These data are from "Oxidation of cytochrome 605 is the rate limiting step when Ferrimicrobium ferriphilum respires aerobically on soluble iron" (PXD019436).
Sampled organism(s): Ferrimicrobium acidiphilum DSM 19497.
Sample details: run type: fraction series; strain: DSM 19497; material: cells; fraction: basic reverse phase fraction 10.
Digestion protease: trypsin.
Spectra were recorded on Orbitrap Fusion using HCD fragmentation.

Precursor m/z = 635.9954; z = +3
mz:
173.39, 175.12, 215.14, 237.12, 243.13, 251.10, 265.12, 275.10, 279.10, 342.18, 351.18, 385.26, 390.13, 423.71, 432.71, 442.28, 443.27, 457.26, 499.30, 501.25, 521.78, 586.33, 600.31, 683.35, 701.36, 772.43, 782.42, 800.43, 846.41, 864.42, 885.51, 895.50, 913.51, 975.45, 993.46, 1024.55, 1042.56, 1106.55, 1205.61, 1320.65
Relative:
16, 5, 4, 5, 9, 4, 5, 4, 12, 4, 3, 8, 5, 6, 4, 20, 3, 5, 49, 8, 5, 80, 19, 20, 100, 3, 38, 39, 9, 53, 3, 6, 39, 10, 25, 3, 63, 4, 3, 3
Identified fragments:
  701.36 b6+
  586.33 y6+
  1042.56 b9+
  864.42 y8+
  499.30 y5+
  913.51 b8+
  800.43 b7+
  782.42 b7-H2O+
  993.46 y9+
  683.35 b6-H2O+
  442.28 y4+
  600.31 b5+
  279.10 int YD
  975.45 y9-H2O+
  243.13 int LE
  846.41 y8-H2O+
  501.25 b4+
  385.26 y3+
  895.50 b8-H2O+
  423.71 y8-H2O++
  175.12 y1+
  521.78 b9++
  457.26 b8++
  265.12 b2+
  237.12 a2+
  1106.55 y10+
  432.71 y8++
  342.18 b6-H2O++
  251.10 int YD-CO
  215.14 int LE-CO
  1320.65 b11+
  1205.61 b10+
  1024.55 b9-H2O+
  351.18 b6++
Matches:
1. TYVHVTVLEYDSGGPLR	99%
Elemental formula: C86H132N22O27
Share of listed intensity explained: 95%
Bonds covered: 13 of 16
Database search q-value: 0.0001
Species: Ferrimicrobium acidiphilum
Residues the ladder does not order: T1-Y2, V3-H4, P15-L16